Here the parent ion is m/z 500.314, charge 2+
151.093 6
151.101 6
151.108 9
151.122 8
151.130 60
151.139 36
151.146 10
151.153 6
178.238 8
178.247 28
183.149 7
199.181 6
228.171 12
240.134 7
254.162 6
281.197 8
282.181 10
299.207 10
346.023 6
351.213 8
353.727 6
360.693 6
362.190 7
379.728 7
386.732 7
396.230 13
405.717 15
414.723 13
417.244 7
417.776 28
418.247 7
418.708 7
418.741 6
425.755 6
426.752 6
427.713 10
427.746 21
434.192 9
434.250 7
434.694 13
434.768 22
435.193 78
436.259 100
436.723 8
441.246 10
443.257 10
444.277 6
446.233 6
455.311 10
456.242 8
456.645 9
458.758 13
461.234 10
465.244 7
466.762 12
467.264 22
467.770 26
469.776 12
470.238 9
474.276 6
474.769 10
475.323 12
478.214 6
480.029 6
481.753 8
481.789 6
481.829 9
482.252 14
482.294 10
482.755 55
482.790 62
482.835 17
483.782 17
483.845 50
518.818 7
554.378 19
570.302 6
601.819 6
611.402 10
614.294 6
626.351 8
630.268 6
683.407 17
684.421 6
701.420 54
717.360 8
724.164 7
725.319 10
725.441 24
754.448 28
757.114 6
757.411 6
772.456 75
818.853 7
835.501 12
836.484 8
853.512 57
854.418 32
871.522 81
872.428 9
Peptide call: KVAPETKVK
Assignment confidence: 99%
Next best: none found
Backbone bonds with an ion: 7 of 8 | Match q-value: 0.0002 | Protein match: RING-type E3 ubiquitin-protein ligase PPIL2 (PPIL2, Q13356) | Location: 454-462 | Taxon: Homo sapiens
What each peak is:
y4+: 475.323
y6+: 701.420
y6++: 351.213
y7+: 772.456
y7++: 386.732
y8+: 871.522
b2+: 228.171
b3+: 299.207
b6+: 626.351
b7+: 754.448
b8+: 853.512
y6-H2O+: 683.407
b3-H2O+: 281.197
b3-NH3+: 282.181
b8-H2O+: 835.501
b8-NH3+: 836.484
internal-PETK: 456.242

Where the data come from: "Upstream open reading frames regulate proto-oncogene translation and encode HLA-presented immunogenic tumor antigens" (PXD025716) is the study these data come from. The sample derives from Homo sapiens. Recorded for this sample: material: CD34-enriched hematopoietic progenitor cells from mobilized blood; clinical group: benign (no hematological malignancy); extract: HLA class I peptides (W6/32 immunoaffinity); method: nano-LC-MS/MS, Orbitrap Fusion Lumos, CID, positive. The analysis was done without digesting the sample with a protease. Fragmentation mode: CID.